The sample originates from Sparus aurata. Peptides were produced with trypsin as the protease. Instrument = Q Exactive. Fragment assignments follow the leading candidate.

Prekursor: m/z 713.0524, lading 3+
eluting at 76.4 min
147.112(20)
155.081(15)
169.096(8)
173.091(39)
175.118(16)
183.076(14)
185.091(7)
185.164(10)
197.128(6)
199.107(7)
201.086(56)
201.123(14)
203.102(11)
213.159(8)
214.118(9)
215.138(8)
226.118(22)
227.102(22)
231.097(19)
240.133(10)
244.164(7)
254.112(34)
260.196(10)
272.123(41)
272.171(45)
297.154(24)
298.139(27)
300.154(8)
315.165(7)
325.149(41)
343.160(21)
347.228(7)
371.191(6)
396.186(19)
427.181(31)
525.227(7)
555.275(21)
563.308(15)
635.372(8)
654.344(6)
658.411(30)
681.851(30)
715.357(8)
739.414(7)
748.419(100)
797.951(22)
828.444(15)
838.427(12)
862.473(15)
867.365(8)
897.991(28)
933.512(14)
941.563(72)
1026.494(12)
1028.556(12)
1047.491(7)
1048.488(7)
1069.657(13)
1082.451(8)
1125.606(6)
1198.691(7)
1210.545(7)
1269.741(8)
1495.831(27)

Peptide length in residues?
Residues: 21.

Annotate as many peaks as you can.
* 147.112 = y1
* 260.196 = y2
* 347.228 = y3
* 658.411 = y6
* 941.563 = y9
* 1069.657 = y10
* 1198.691 = y11
* 1269.741 = y12
* 635.372 = y12^2
* 1495.831 = y14
* 748.419 = y14^2
* 797.951 = y15^2
* 862.473 = y16^2
* 897.991 = y17^2
* 933.512 = y18^2
* 201.086 = b2
* 272.123 = b3
* 343.160 = b4
* 739.414 = y14-H2O^2
* 183.076 = b2-H2O
* 254.112 = b3-H2O
* 325.149 = b4-H2O
* 396.186 = b5-H2O
* 525.227 = b6-H2O
* 173.091 = a2
* 315.165 = a4
* 185.091 = internal-PS
* 197.128 = internal-VP
* 199.107 = internal-PE-CO
* 201.123 = internal-SL
* 214.118 = internal-AAA
* 215.138 = internal-LT
* 227.102 = internal-PE
* 298.139 = internal-PEA
* 300.154 = internal-AEV
* 371.191 = internal-AAEV
* 427.181 = internal-PEAE
* 555.275 = internal-PEAEK

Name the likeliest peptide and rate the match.
EAAAAEVPEAEKPSVPLTSLK (confidence 99%)
Apparently also in the isolation window: ADDPSLLENPDIK, 2+, precursor 713.85. Ions: y6 715.357, y7 828.444, y9 1028.556, y10 1125.606